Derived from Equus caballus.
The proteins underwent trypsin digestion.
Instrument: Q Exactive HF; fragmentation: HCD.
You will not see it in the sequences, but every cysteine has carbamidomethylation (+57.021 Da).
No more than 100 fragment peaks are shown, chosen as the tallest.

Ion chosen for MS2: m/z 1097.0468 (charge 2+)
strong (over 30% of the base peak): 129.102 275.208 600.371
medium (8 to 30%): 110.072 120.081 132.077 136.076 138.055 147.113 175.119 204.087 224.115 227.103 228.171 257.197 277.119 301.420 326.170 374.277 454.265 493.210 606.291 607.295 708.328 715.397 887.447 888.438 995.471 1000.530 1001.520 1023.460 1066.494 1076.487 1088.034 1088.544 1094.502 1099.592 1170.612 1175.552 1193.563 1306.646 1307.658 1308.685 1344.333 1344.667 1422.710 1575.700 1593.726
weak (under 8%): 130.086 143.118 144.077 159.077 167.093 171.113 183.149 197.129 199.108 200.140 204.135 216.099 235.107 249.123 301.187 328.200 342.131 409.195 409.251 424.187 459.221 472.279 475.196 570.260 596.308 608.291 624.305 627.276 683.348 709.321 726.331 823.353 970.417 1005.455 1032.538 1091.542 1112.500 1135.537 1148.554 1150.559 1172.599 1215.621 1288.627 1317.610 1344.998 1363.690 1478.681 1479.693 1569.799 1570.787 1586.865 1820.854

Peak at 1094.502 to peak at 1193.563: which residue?
It works out to 99.061, which fits valine (V) (residue mass 99.068).

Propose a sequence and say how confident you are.
EFFSLFDHAVLGDDPEVKK (0.99)

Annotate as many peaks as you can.
imm(H) = 110.072 | imm(F) = 120.081 | y1-H2O = 129.102 | y1-NH3 = 130.086 | internal AV-CO = 143.118 | y1 = 147.113 | internal AV = 171.113 | internal PE-CO = 199.108 | internal PE = 227.103 | internal VK = 228.171 | internal FS = 235.107 | a2 = 249.123 | y2-H2O = 257.197 | y2 = 275.208 | b2 = 277.119 | internal PEV = 326.170 | internal DPE = 342.131 | y3 = 374.277 | b3 = 424.187 | internal PEVK = 454.265 | b4-H2O = 493.210 | a5 = 596.308 | y5 = 600.371 | b5-H2O = 606.291 | b5 = 624.305 | y6 = 715.397 | y8 = 887.447 | y9 = 1000.530 | b8-H2O = 1005.455 | b8 = 1023.460 | y18++ = 1032.538 | a9 = 1066.494 | b9-H2O = 1076.487 | precursor-H2O++ = 1088.034 | precursor-NH3++ = 1088.544 | b9 = 1094.502 | y10 = 1099.592 | b10-H2O = 1175.552 | b10 = 1193.563 | b11-H2O = 1288.627 | b11 = 1306.646 | b11 iso1 = 1307.658 | y13 = 1422.710 | b13 = 1478.681 | b13 iso1 = 1479.693 | y14 = 1569.799 | b14-H2O = 1575.700 | b14 = 1593.726

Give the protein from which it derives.
Pseudouridine 5'-phosphatase (PUDP, F6Q1R8), residues 132 to 150.

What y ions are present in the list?
y1, y2, y3, y5, y6, y8, y9, y10, y13, y14 and y18.

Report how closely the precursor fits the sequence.
Expected m/z 1097.0468; deviation 0.0 ppm.

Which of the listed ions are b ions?
b2, b3, b5, b8, b9, b10, b11, b13 and b14.